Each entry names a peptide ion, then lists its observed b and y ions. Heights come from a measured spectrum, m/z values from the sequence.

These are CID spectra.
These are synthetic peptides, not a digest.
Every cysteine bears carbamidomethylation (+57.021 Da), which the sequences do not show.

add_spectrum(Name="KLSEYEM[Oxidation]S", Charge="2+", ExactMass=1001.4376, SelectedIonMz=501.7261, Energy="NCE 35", MZ=np.array([242.186,253.085,329.218,375.687,382.128,449.205,458.261,545.191,621.324,674.234,750.367,761.266,874.350,897.402]), rel_int=np.array([12.0,17.0,12.0,1.0,13.0,100.0,27.0,20.0,23.0,5.0,31.0,12.0,1.0,31.0]), ann=["b2","y2","b3","b6²⁺","y3","b7²⁺","b4","y4","b5","y5","b6","y6","y7","b7"])

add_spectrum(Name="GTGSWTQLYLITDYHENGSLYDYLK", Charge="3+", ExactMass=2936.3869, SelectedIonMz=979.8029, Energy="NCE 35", MZ=np.array([423.260,489.209,538.287,590.257,669.820,701.350,718.315,751.352,808.865,814.435,831.400,859.389,868.918,901.467,915.931,933.439,958.488,972.473,994.463,1054.005,1062.487,1072.531,1107.547,1110.547,1119.029,1174.576,1200.561,1201.573,1220.631,1225.100,1258.074,1318.139,1321.679,1338.632,1339.606,1361.655,1390.166,1396.148,1436.706,1501.696,1616.723,1717.770]), rel_int=np.array([6.0,2.0,3.0,1.0,6.0,4.0,2.0,18.0,9.0,7.0,13.0,42.0,1.0,5.0,24.0,5.0,15.0,2.0,2.0,79.0,3.0,8.0,3.0,55.0,2.0,44.0,1.0,7.0,4.0,100.0,2.0,41.0,3.0,5.0,4.0,7.0,5.0,3.0,3.0,4.0,1.0,2.0]), ann=["y3","b5","y4","b6","y11²⁺","y5","b7","y12²⁺","y13²⁺","y6","b8","y14²⁺","b15²⁺","y7","y15²⁺","b16²⁺","y8","y16²⁺","b9","y17²⁺","b19²⁺","y9","b10","y18²⁺","b20²⁺","y19²⁺","b21²⁺","y10","b11","y20²⁺","b22²⁺","y21²⁺","b12","y11","b23²⁺","y22²⁺","y23²⁺","b24²⁺","b13","y12","y13","y14"])

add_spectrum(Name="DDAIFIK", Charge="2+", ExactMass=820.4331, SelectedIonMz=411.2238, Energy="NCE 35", MZ=np.array([147.113,231.061,260.197,296.197,302.098,353.710,415.182,520.349,562.251,591.386,675.335,706.413]), rel_int=np.array([25.0,56.0,13.0,4.0,44.0,6.0,2.0,52.0,8.0,100.0,12.0,5.0]), ann=["y1","b2","y2","y5²⁺","b3","y6²⁺","b4","y4","b5","y5","b6","y6"])

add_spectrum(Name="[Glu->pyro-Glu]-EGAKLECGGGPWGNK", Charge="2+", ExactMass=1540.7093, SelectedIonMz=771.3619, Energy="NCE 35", MZ=np.array([240.098,261.156,318.177,358.180,368.193,385.679,386.690,414.189,442.700,466.706,471.211,481.277,504.257,519.737,531.227,587.769,601.309,610.320,612.777,641.288,651.817,658.331,687.335,698.309,715.352,827.372,884.393,932.404,941.415,1038.467,1061.447,1174.531,1224.547,1281.568,1395.611]), rel_int=np.array([3.0,6.0,20.0,4.0,10.0,6.0,2.0,2.0,3.0,2.0,3.0,48.0,7.0,2.0,4.0,12.0,22.0,41.0,6.0,13.0,16.0,27.0,10.0,9.0,22.0,5.0,9.0,100.0,14.0,3.0,90.0,48.0,24.0,8.0,15.0]), ann=["b3","y2","y3","y7²⁺","b4","b7²⁺","y8²⁺","b8²⁺","b9²⁺","y9²⁺","b10²⁺","b5","y4","b11²⁺","y10²⁺","y11²⁺","y5","b6","b12²⁺","b13²⁺","y12²⁺","y6","y13²⁺","b14²⁺","y7","b8","b9","y9","b10","b11","y10","y11","b12","b13","b14"])

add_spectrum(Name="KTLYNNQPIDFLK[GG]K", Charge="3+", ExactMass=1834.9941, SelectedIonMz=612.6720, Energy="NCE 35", MZ=np.array([230.150,325.205,343.234,367.695,382.719,389.251,431.725,480.251,487.787,502.335,506.297,536.793,551.816,594.306,620.340,649.403,665.859,667.841,724.383,734.383,747.391,764.430,803.933,845.452,854.457,862.442,877.514,974.567,1072.579,1187.605]), rel_int=np.array([3.0,4.0,7.0,14.0,3.0,11.0,20.0,19.0,94.0,15.0,17.0,9.0,2.0,30.0,4.0,30.0,6.0,6.0,2.0,11.0,6.0,100.0,9.0,33.0,15.0,56.0,12.0,58.0,2.0,1.0]), ann=["b2","y4²⁺","b3","b6²⁺","y5²⁺","y2","b7²⁺","b8²⁺","y7²⁺","y3","b4","b9²⁺","y8²⁺","b10²⁺","b5","y4","y10²⁺","b11²⁺","b12²⁺","b6","y11²⁺","y5","y12²⁺","b13²⁺","y13²⁺","b7","y6","y7","b9","b10"])

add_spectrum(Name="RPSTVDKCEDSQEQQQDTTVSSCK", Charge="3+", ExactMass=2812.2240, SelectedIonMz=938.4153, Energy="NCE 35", MZ=np.array([290.642,307.143,341.193,392.719,394.175,442.241,472.735,481.208,513.232,537.256,541.309,577.261,580.276,594.769,638.285,656.336,681.324,702.315,705.812,766.836,769.841,782.371,784.431,813.357,830.865,870.871,894.894,897.398,944.462,958.924,1015.407,1016.437,1025.457,1066.961,1073.504,1079.455,1117.485,1136.968,1153.515,1167.019,1188.531,1210.535,1237.026,1275.563,1280.542,1281.574,1334.067,1403.622,1410.617,1532.665,1625.707,1740.734]), rel_int=np.array([7.0,9.0,8.0,1.0,24.0,9.0,2.0,93.0,12.0,6.0,30.0,9.0,30.0,59.0,14.0,100.0,46.0,29.0,6.0,39.0,3.0,85.0,38.0,6.0,58.0,6.0,26.0,84.0,3.0,15.0,8.0,64.0,56.0,20.0,13.0,33.0,17.0,53.0,43.0,65.0,46.0,19.0,15.0,13.0,53.0,45.0,28.0,11.0,25.0,15.0,32.0,3.0]), ann=["y5²⁺","y2","b3","b7²⁺","y3","b4","b8²⁺","y4","y9²⁺","b9²⁺","b5","y10²⁺","y5","b10²⁺","b11²⁺","b6","y6","b12²⁺","y12²⁺","b13²⁺","y13²⁺","y7","b7","y14²⁺","b14²⁺","y15²⁺","b15²⁺","y8","b8","b16²⁺","y17²⁺","b17²⁺","y9","b18²⁺","b9","y18²⁺","b19²⁺","y19²⁺","y10","b20²⁺","b10","b21²⁺","y21²⁺","b11","y22²⁺","y11","b23²⁺","b12","y12","b13","y14","y15"])

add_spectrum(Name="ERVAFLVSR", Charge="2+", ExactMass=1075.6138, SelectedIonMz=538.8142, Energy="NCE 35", MZ=np.array([175.119,262.151,286.151,361.219,456.257,474.303,603.325,621.372,692.409,716.409,791.477,815.477,902.509]), rel_int=np.array([5.0,3.0,5.0,5.0,1.0,100.0,3.0,10.0,14.0,8.0,19.0,9.0,5.0]), ann=["y1","y2","b2","y3","b4","y4","b5","y5","y6","b6","y7","b7","b8"])

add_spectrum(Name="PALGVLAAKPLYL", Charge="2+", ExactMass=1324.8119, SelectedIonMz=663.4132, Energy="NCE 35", MZ=np.array([282.181,295.165,339.203,411.266,438.271,444.781,459.792,494.315,505.302,516.334,522.826,551.355,579.368,597.866,614.887,622.392,633.397,693.429,704.434,775.471,821.524,888.555,918.577,987.624,1031.661,1044.645,1157.729,1194.724,1228.766]), rel_int=np.array([10.6,23.5,15.3,5.9,62.4,1.2,2.4,3.5,50.6,15.3,1.2,64.7,2.4,48.2,11.8,52.9,42.4,61.2,58.8,76.5,50.6,100.0,3.5,11.8,55.3,23.5,14.1,5.9,1.2]), ann=["b3","y2","b4","b9²⁺","b5","y8²⁺","b10²⁺","y9²⁺","y4","b11²⁺","y10²⁺","b6","y11²⁺","b12²⁺","y12²⁺","b7","y5","b8","y6","y7","b9","y8","b10","y9","b11","y10","y11","b12","y12"])

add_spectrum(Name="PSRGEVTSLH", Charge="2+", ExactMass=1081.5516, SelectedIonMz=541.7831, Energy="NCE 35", MZ=np.array([156.077,269.161,313.666,341.193,356.193,364.190,398.215,407.706,457.241,464.248,493.257,527.257,556.309,626.326,727.373,742.373,814.405,898.474,927.489]), rel_int=np.array([17.0,8.0,2.0,2.0,6.0,1.0,5.0,75.0,7.0,8.0,6.0,18.0,5.0,10.0,6.0,3.0,29.0,2.0,100.0]), ann=["y1","y2","b6²⁺","b3","y3","b7²⁺","b4","b8²⁺","y4","b9²⁺","y9²⁺","b5","y5","b6","b7","y7","b8","y8","b9"])

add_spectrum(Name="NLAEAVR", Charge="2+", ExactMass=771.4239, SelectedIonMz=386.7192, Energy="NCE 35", MZ=np.array([175.119,228.134,274.187,299.171,329.698,345.224,428.214,474.267,499.251,545.304,598.320]), rel_int=np.array([2.0,39.0,2.0,10.0,5.0,6.0,4.0,20.0,1.0,100.0,1.0]), ann=["y1","b2","y2","b3","y6²⁺","y3","b4","y4","b5","y5","b6"])

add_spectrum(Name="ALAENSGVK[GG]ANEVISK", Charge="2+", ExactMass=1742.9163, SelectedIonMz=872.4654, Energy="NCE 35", MZ=np.array([256.166,347.229,385.208,446.297,499.251,501.783,551.317,575.340,579.828,585.299,586.283,623.344,643.305,649.820,680.365,689.383,699.355,742.373,744.886,760.420,780.405,799.413,836.947,984.511,1002.558,1055.548,1101.626,1158.648,1169.591,1245.680,1298.634,1359.723,1397.702,1488.765,1510.786,1559.802,1597.818]), rel_int=np.array([1.0,20.0,6.0,17.0,6.0,2.0,5.0,11.0,3.0,2.0,6.0,6.0,3.0,2.0,19.0,38.0,2.0,20.0,22.0,72.0,60.0,4.0,7.0,28.0,100.0,14.0,15.0,56.0,5.0,42.0,10.0,24.0,21.0,5.0,33.0,2.0,4.0]), ann=["b3","y3","b4","y4","b5","y8²⁺","y9²⁺","y5","y10²⁺","b11²⁺","b6","y11²⁺","b7","b12²⁺","y12²⁺","y6","b13²⁺","b8","y13²⁺","y7","y14²⁺","b15²⁺","y15²⁺","b9","y8","b10","y9","y10","b11","y11","b12","y12","b13","y13","b14","y14","b15"])

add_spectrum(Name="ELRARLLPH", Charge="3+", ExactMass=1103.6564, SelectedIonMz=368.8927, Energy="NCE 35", MZ=np.array([156.077,183.610,200.121,235.640,253.130,313.690,318.203,353.722,426.774,475.301,479.298,488.314,626.373,635.399]), rel_int=np.array([31.1,2.7,1.4,5.4,8.1,13.5,2.7,35.1,24.3,100.0,9.5,4.1,2.7,13.5]), ann=["y1","y3²⁺","b3²⁺","b4²⁺","y2","b5²⁺","y5²⁺","y6²⁺","b7²⁺","b8²⁺","y4","y8²⁺","b5","y5"])

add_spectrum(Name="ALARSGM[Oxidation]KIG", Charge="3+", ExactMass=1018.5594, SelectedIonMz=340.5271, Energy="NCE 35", MZ=np.array([185.128,317.218,382.708,418.226,474.768]), rel_int=np.array([9.0,2.0,1.0,100.0,8.0]), ann=["b2","y3","y7²⁺","y8²⁺","y9²⁺"])

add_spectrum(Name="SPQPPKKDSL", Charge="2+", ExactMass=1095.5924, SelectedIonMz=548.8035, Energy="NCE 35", MZ=np.array([185.092,219.134,295.679,313.151,344.205,382.227,392.732,410.203,439.740,456.761,462.256,483.256,505.287,590.351,635.351,687.404,763.446,784.456,878.473,912.515]), rel_int=np.array([2.0,3.0,2.0,6.0,2.0,4.0,4.0,2.0,8.0,4.0,5.0,13.0,11.0,2.0,2.0,8.0,3.0,100.0,5.0,1.0]), ann=["b2","y2","y5²⁺","b3","y6²⁺","b7²⁺","y7²⁺","b4","b8²⁺","y8²⁺","y4","b9²⁺","y9²⁺","y5","b6","y6","b7","y7","b8","y8"])